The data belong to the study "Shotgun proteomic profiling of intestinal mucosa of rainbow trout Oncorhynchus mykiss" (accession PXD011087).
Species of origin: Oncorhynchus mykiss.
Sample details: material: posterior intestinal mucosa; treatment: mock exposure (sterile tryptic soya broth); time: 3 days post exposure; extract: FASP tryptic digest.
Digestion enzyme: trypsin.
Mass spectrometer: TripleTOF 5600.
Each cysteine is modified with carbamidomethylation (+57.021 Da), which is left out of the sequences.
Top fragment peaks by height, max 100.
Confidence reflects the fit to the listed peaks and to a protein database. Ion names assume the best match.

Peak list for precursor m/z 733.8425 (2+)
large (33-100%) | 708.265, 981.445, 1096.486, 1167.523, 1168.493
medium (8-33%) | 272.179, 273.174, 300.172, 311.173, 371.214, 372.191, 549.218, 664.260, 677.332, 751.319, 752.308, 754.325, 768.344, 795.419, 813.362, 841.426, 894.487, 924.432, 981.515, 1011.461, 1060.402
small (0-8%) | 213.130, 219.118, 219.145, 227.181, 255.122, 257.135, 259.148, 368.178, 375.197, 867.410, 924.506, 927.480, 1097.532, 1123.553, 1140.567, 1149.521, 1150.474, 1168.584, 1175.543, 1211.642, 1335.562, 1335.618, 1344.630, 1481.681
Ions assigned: y6 (768.344), y7 (867.410), y8 (924.432), y9 (981.445), y10 (1096.486), y11 (1167.523), b2 (300.172), b3 (371.214), y6-NH3 (751.319), y11-H2O (1149.521), y11-NH3 (1150.474), a2 (272.179)
Putative IDs:
* LWADGGVQGCFTR (0.99)
Mods: only the fixed ones
Explained intensity: 47%
Observed mass: 1465.670 Da